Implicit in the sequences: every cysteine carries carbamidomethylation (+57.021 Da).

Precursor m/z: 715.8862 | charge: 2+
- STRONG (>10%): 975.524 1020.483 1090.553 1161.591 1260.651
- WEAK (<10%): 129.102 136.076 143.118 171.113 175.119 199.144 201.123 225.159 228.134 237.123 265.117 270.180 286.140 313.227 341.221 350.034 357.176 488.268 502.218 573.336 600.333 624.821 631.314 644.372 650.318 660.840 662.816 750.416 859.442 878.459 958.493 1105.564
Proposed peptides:
* AVVADPAYAADVLR (99%)
Modified residues: none
Elemental formula: C64H103N17O20
Bonds covered: 7 of 13
Protein's organism: Chlamydomonas reinhardtii
Precursor neutral mass: 1429.758 Da
Interpreted peaks: 136.076: imm(Y) | 143.118: a2 | 171.113: b2 | 175.119: y1 | 199.144: int VV | 270.180: b3 | 286.140: int VAD | 341.221: b4 | 357.176: int AADV | 488.268: y9++ | 573.336: y5 | 644.372: y6 | 958.493: y9-NH3 | 975.524: y9 | 1090.553: y10 | 1161.591: y11 | 1260.651: y12

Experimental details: The material is from Chlamydomonas reinhardtii. Experimental condition: material: cells, membrane-enriched pellet; treatment: control (UV-B blocked); time: 16 h; medium: High Salt Medium. Peptides were generated by digestion with trypsin. The spectra were recorded on Q Exactive HF.